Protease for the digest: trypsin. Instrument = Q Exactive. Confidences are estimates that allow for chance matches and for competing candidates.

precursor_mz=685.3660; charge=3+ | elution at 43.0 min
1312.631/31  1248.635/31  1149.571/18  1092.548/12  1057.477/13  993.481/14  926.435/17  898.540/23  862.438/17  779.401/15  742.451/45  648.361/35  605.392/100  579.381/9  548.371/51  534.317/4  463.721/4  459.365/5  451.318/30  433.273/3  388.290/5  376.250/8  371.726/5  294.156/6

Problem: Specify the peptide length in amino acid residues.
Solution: Length: 14 residues.

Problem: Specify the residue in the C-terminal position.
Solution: Residue: lysine (K).

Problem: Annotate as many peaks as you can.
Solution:
| m/z | ion |
|---|---|
| 451.318 | y1 +K(tmtpro) |
| 548.371 | y2 +P |
| 605.392 | y3 +G |
| 742.451 | y4 +H |
| 371.726 | y4 2+ |
| 898.540 | y6 +GV |
| 376.250 | b1 +(tmtpro)-A |
| 433.273 | b2 +G |
| 534.317 | b3 +T |
| 648.361 | b4 +N |
| 779.401 | b5 +M |
| 926.435 | b6 +M(ox) |
| 1057.477 | b7 +M |
| 1312.631 | b10 +VGV |
| 862.438 | b6-CH4SO |
| 993.481 | b7-CH4SO |
| 1092.548 | b8-CH4SO |
| 1149.571 | b9-CH4SO |
| 1248.635 | b10-CH4SO |
| 294.156 | int. GVH |

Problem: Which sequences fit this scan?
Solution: (tmtpro)-AGTNMM(ox)MVGVHGPK(tmtpro)
Probability: 95%

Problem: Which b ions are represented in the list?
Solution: b1, b2, b3, b4, b5, b6, b7 and b10.

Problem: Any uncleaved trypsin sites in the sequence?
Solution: None present.